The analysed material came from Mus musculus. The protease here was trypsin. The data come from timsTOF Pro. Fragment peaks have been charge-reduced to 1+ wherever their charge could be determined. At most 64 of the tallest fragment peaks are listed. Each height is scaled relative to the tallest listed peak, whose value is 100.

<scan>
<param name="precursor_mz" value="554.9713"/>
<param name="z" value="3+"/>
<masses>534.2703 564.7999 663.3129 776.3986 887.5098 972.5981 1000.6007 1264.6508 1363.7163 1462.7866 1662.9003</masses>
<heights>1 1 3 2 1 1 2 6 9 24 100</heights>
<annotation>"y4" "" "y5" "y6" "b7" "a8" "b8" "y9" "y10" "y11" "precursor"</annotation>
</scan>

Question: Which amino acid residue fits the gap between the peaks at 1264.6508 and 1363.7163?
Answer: The observed gap, 99.0655, agrees with the residue mass of valine (V), 99.0684.

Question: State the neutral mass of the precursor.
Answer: The calculation (m/z − 1.00728) × 3 returns 1661.892 Da.

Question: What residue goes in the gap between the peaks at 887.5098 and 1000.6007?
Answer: A gap of 113.0909 fits leucine or isoleucine (L/I), residue mass 113.0841.

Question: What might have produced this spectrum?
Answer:
#1 SIVVHHK[+86.0368]IEMLDR - fairly confident

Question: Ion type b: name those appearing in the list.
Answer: b7 and b8.

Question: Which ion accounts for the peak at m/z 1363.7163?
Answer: That's y10 at m/z 1363.7163, in other words the last 10 residues (VHHKIEMLDR), charge 1+.